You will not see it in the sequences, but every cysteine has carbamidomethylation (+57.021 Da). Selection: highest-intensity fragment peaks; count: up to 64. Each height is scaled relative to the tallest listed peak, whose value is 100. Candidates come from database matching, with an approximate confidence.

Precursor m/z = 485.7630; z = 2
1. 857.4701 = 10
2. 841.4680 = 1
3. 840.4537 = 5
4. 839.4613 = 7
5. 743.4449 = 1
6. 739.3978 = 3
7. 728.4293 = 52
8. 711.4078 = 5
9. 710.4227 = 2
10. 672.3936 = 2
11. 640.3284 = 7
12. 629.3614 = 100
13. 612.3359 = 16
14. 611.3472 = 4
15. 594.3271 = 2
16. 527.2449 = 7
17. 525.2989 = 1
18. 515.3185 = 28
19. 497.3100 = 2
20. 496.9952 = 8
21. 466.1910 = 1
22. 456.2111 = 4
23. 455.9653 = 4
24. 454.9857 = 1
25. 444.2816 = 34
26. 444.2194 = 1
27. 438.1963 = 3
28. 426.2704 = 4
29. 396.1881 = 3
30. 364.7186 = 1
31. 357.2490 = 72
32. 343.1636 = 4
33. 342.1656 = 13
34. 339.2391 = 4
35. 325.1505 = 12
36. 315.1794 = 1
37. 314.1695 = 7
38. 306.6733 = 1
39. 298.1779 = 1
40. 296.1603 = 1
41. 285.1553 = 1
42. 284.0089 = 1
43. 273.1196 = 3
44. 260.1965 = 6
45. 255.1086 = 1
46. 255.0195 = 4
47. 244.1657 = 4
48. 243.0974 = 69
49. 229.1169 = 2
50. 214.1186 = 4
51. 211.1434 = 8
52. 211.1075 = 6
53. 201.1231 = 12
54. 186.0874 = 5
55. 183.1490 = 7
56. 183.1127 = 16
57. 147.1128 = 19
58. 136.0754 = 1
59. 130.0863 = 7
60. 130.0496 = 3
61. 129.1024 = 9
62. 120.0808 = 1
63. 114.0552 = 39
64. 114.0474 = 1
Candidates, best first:
- (+42.01)-AEVNASPLK (confidence 99%)
PTMs: acetylation on the N-terminus
Calculated mass: 969.5131 Da
Precursor error: -1.7 ppm
Protein: Mitofusin-2 (MFN2, O95140)
Location: 22-30
Order not shown by the fragments: none
What each peak is: 114.0552 [b1+] | 129.1024 [y1-H2O+] | 130.0863 [y1-NH3+] | 147.1128 [y1+] | 183.1490 [int. PL-CO] | 186.0874 [int. NA] | 201.1231 [int. EV-CO] | 211.1075 [int. EV-H2O] | 211.1434 [int. PL] | 214.1186 [int. VN] | 229.1169 [int. EV] | 243.0974 [b2+] | 255.1086 [int. NAS-H2O] | 260.1965 [y2+] | 273.1196 [int. NAS] | 285.1553 [int. VNA] | 298.1779 [int. SPL] | 306.6733 [y6-NH3++] | 314.1695 [a3+] | 325.1505 [int. EVN-H2O] | 339.2391 [y3-H2O+] | 342.1656 [b3+] | 343.1636 [int. EVN] | 357.2490 [y3+] | 364.7186 [y7++] | 426.2704 [y4-H2O+] | 438.1963 [b4-H2O+] | 444.2816 [y4+] | 456.2111 [b4+] | 497.3100 [y5-H2O+] | 515.3185 [y5+] | 527.2449 [b5+] | 611.3472 [y6-H2O+] | 612.3359 [y6-NH3+] | 629.3614 [y6+] | 710.4227 [y7-H2O+] | 711.4078 [y7-NH3+] | 728.4293 [y7+] | 839.4613 [y8-H2O+] | 840.4537 [y8-NH3+] | 857.4701 [y8+]

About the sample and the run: The sample comes from Homo sapiens. Fragmentation used: HCD.